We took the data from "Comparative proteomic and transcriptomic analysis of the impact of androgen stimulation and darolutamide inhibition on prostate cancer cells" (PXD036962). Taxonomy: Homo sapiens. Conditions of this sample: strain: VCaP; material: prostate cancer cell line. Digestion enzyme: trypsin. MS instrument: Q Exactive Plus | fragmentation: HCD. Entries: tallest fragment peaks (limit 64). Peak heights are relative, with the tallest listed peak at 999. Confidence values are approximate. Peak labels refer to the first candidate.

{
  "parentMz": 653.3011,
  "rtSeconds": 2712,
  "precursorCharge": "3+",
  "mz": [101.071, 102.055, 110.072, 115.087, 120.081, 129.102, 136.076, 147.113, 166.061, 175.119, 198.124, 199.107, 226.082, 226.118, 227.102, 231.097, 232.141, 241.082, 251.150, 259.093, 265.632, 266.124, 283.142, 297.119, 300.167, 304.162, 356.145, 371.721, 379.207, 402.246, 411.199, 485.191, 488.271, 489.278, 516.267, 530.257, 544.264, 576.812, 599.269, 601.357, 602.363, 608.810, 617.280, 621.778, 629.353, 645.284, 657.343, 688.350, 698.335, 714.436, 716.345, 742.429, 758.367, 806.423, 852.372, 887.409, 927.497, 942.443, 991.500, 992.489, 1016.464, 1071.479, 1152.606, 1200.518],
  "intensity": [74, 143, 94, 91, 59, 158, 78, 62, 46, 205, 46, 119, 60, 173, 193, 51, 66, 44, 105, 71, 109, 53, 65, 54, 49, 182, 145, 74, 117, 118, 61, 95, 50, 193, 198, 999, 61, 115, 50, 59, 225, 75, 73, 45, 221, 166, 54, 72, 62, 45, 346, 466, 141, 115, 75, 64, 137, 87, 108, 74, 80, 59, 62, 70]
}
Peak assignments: {"y1+": 175.119, "y2+": 304.162, "y4+": 530.257, "y4++": 265.632, "y5+": 645.284, "y6+": 758.367, "y7+": 887.409, "y10++": 621.778, "b5+": 617.280, "b6+": 716.345, "b8+": 942.443, "b9+": 1071.479, "b10+": 1200.518, "b5-H2O+": 599.269, "b6-H2O+": 698.335, "a6+": 688.350, "int(PEE)": 356.145, "int(PEEE)": 485.191, "immonium E": 102.055}
Leading candidate: KTEEEVPEEELDPEER
ID confidence: near certain
Mods: none
Bonds covered: 9 of 15
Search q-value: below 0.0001
Source protein: AT-rich interactive domain-containing protein 4A (ARID4A, P29374)
Location: 297-312
Species: Homo sapiens
Measured neutral mass: 1956.881 Da
Residues whose order the peaks leave open: K1-E5, P7-E8, P13-E14